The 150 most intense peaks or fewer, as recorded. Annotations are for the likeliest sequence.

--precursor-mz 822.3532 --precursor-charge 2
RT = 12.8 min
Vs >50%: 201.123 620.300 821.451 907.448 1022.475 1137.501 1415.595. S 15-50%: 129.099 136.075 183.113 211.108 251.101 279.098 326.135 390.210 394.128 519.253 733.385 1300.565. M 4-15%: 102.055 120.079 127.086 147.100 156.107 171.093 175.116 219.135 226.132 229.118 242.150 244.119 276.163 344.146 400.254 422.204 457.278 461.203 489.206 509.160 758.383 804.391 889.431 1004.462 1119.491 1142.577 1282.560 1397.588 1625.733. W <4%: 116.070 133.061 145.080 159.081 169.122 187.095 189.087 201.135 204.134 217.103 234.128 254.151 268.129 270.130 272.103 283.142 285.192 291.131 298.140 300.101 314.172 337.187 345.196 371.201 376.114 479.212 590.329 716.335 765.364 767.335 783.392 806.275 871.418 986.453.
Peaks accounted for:
a1 102.055
imm Y 136.075
a2 201.123
b2-H2O 211.108
b2 229.118
internal DY-CO 251.101
y2 276.163
internal DY 279.098
b3-H2O 326.135
b3 344.146
y3 390.210
y4 519.253
y5 620.300
y6 733.385
y8-H2O 889.431
y8 907.448
y9-H2O 1004.462
y9 1022.475
y10-H2O 1119.491
y10 1137.501
y11-H2O 1282.560
y11 1300.565
y12-H2O 1397.588
y12 1415.595
Candidate sequences:
1) EVDYDDSSITENTR (0.99)
Bond coverage: 10 of 13
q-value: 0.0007
Observed mass: 1642.692 Da
Residues the ladder does not order: E1-V2, T13-R14

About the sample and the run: Digestion protease: trypsin.